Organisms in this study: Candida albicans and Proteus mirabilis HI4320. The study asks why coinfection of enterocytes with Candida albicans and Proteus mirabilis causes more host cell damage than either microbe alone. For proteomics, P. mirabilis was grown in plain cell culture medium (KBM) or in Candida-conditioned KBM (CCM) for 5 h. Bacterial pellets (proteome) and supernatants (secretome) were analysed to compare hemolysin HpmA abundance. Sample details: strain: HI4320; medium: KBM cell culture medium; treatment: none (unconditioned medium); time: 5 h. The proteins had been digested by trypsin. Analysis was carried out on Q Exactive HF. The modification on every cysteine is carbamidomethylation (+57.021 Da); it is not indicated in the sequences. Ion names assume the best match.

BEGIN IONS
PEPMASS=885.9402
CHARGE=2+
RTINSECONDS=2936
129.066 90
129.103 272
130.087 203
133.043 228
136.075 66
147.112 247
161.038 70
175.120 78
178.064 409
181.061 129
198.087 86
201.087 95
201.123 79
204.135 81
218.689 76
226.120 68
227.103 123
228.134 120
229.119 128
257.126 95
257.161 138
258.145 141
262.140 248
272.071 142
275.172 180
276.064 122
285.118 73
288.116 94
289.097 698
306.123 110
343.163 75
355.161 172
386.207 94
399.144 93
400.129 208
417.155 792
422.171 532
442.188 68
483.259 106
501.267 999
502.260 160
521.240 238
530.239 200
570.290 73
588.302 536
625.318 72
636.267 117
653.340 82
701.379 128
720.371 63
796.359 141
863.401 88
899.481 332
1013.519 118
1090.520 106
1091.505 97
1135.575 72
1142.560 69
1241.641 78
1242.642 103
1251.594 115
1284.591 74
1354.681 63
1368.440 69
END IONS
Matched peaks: [(147.11, "y1 +K"), (275.17, "y2 +Q"), (501.27, "y4 +PE"), (588.30, "y5 +S"), (701.38, "y6 +L"), (899.48, "y8 +PT"), (1013.52, "y9 +N"), (1142.56, "y10 +E"), (1241.64, "y11 +V"), (289.10, "b2 +CQ"), (417.16, "b3 +Q"), (530.24, "b4 +I"), (129.10, "y1-H2O"), (130.09, "y1-NH3"), (257.16, "y2-H2O"), (258.15, "y2-NH3"), (386.21, "y3-H2O"), (483.26, "y4-H2O"), (570.29, "y5-H2O"), (272.07, "b2-NH3"), (399.14, "b3-H2O"), (400.13, "b3-NH3"), (133.04, "a1"), (201.12, "int LS"), (227.10, "int PE"), (229.12, "int VE"), (257.13, "int QQ"), (343.16, "int VEN"), (355.16, "int PEQ"), (625.32, "int PTLSPE"), (1242.64, "y11 13C")]
Top candidate: CQQIVENPTLSPEQK
Confidence: 99%
Modifications: only the fixed ones
Chemical formula: C74H123N21O27S
Error: +2.3 ppm
Matched intensity: 63%
Backbone bonds with an ion: 11 of 14
Organism: Proteus mirabilis
Measured neutral mass: 1769.866 Da
Stretches of unproven order: C1-Q2, P8-T9, P12-E13